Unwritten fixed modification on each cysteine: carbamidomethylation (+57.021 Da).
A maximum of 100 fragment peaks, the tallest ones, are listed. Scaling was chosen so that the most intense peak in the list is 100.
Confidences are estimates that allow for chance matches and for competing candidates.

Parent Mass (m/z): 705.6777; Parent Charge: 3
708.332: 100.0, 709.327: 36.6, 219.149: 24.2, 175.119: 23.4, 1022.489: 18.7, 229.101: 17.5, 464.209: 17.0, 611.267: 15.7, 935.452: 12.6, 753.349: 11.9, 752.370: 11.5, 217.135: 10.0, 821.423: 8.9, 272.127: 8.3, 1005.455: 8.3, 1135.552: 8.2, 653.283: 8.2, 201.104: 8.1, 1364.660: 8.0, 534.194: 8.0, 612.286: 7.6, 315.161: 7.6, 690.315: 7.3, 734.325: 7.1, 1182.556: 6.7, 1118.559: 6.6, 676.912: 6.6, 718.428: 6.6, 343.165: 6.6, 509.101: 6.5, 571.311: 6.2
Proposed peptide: FVGDVAYPMISNLPFSSDR, 0.99
Error: -1.4 ppm
Backbone bonds with an ion: 9 of 18
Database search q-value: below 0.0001
Source protein: Probable cation-transporting ATPase exp7 (exp7, P35597)
Taxon: Streptococcus pneumoniae
Neutral mass: 2114.011 Da
Residues the ladder does not order: F1-Y7, P8-M9, S16-D18
Peak assignments: y6 = 708.33, a2 = 219.15, y1 = 175.12, y9 = 1022.49, internal PM = 229.10, y4 = 464.21, y5 = 611.27, y8 = 935.45, b7 = 752.37, y7 = 821.42, y9-NH3 = 1005.46, y10 = 1135.55, internal PM-CO = 201.10, y6-H2O = 690.32, y10-NH3 = 1118.56

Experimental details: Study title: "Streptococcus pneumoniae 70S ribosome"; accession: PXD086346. Taxonomy: Streptococcus pneumoniae TIGR4. Enzymatic digestion was performed using trypsin. What were the spectra measured on? Q Exactive HF.